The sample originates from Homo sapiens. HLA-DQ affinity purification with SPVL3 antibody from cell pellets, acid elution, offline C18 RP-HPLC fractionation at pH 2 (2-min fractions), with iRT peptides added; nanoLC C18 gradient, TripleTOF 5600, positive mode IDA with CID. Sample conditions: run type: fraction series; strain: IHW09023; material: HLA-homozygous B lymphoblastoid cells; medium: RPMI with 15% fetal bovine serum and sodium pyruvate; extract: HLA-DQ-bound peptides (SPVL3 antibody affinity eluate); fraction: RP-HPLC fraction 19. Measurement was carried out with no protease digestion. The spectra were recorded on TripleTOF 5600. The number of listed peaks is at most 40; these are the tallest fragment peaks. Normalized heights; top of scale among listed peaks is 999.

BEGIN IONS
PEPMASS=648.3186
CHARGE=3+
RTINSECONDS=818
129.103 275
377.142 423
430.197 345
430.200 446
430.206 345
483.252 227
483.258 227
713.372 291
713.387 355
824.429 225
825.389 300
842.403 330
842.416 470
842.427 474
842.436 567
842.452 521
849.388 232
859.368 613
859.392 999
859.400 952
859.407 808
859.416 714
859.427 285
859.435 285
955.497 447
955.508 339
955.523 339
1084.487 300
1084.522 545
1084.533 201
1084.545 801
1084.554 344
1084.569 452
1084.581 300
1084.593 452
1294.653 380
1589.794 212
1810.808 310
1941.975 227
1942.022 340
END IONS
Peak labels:
- y3 +PM[Oxidation]N, 377.142
- y7, 859.400
- y7^2, 430.200
- b6, 713.387
- b7 +E, 842.427
- b8 +L, 955.508
- b9 +E, 1084.554
- y9-NH3, 1084.487
- b7-H2O, 824.429
- b7-NH3, 825.389
- internal-PEKQ, 483.258
Candidate: KEVELNELEPEKQPM[Oxidation]N
Estimated confidence: highly likely
Modifications: oxidation on M15 | Formula: C82H135N21O31S | Monoisotopic mass: 1941.9354 Da | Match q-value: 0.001 | Source protein: Amino acid transporter heavy chain SLC3A2 (SLC3A2, P08195) | Organism: Homo sapiens | Measured neutral mass: 1941.934 Da | Residues whose order the peaks leave open: K1-N6, P10-Q13, P14-N16